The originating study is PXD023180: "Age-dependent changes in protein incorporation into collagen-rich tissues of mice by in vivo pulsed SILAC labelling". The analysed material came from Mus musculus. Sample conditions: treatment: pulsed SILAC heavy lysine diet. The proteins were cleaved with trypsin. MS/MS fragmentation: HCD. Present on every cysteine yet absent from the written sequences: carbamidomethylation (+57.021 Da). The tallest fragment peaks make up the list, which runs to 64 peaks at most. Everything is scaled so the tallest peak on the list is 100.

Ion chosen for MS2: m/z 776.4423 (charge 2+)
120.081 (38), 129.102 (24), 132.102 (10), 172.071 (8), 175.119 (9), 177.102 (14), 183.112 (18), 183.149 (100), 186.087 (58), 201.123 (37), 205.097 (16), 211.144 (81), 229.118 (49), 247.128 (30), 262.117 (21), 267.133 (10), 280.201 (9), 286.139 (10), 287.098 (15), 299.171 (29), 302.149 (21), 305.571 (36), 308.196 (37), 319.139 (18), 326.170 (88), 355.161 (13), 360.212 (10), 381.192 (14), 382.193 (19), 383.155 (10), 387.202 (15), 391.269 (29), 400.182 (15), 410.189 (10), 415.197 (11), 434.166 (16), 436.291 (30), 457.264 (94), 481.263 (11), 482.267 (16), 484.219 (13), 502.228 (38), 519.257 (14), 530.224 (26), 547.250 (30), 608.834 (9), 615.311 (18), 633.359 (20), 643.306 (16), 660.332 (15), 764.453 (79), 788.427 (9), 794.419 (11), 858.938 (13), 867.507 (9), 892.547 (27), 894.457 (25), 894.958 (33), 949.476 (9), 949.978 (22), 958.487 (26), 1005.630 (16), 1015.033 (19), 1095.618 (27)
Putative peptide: LDGNFLKPPIPLDL
Estimated confidence: high, 99%
Alternatives: none in contention
Formula: C74H118N16O20 | Calculated monoisotopic mass: 1550.8708 Da | Error: -0.5 ppm | Intensity explained: 49% | Bonds covered: 10 of 13 | From protein: Prolargin (Prelp, Q9JK53) | Cleavage: one end was not made by the enzyme
Ion assignments:
* 132.102 = y1+
* 247.128 = y2+
* 360.212 = y3+
* 457.264 = y4+
* 764.453 = y7+
* 892.547 = y8+
* 1005.630 = y9+
* 229.118 = b2+
* 286.139 = b3+
* 400.182 = b4+
* 547.250 = b5+
* 660.332 = b6+
* 788.427 = b7+
* 1095.618 = b10+
* 383.155 = b4-NH3+
* 530.224 = b5-NH3+
* 643.306 = b6-NH3+
* 201.123 = a2+
* 519.257 = a5+
* 287.098 = DGN internal
* 308.196 = PPI internal
* 319.139 = GNF internal
* 326.170 = PLD internal
* 434.166 = DGNF internal
* 436.291 = LKPP internal
* 633.359 = PPIPLD internal
* 120.081 = F immonium